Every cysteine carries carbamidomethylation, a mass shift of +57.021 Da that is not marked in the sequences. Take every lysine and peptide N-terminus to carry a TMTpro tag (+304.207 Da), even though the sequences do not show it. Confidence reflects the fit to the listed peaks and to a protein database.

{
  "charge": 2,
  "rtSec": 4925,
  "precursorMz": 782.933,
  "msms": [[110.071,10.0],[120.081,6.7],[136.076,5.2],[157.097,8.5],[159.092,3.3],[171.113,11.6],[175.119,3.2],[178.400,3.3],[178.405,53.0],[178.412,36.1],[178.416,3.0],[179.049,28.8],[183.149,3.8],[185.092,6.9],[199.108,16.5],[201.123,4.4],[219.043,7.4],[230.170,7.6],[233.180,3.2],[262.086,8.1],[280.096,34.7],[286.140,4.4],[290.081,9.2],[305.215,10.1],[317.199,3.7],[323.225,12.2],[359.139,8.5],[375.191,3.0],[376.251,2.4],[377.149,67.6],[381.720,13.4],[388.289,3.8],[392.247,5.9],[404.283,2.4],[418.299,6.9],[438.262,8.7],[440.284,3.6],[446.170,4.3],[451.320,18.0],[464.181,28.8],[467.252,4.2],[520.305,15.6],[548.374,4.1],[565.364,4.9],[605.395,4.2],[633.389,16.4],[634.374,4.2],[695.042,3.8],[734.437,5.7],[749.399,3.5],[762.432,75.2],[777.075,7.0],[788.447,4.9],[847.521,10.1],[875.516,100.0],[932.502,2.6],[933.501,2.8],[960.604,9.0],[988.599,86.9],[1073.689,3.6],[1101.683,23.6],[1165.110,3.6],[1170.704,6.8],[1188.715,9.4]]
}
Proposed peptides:
- SQLELLISPTC | secure, 99%
Modified residues: only the fixed ones
Share of listed intensity explained: 69%
Termini: one end was not made by the enzyme
Peak assignments:
* 157.097 = internal SP-CO
* 171.113 = internal PT-CO
* 179.049 = y1
* 185.092 = internal SP
* 199.108 = internal PT
* 201.123 = internal IS
* 262.086 = y2-H2O
* 280.096 = y2
* 286.140 = internal SPT
* 305.215 = intact tag
* 359.139 = y3-H2O
* 377.149 = y3
* 392.247 = b1
* 446.170 = y4-H2O
* 464.181 = y4
* 520.305 = b2
* 605.395 = a3
* 633.389 = b3
* 734.437 = a4
* 762.432 = b4
* 847.521 = a5
* 875.516 = b5
* 960.604 = a6
* 988.599 = b6
* 1073.689 = a7
* 1101.683 = b7
* 1170.704 = b8-H2O
* 1188.715 = b8

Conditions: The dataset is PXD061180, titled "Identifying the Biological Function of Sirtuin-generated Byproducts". The sample analysed here came from Homo sapiens. Sample conditions: strain: HCT116; material: cell lysate; extract: soluble fraction after 48-58 °C heat gradient; multiplexed treatments: water control, O-acetyl-ADP-ribose, ADP-ribose, nicotinamide, NAD, AMP (1 mM each). Proteins were subjected to digestion with trypsin. Which instrument and fragmentation? Orbitrap Fusion Lumos and HCD.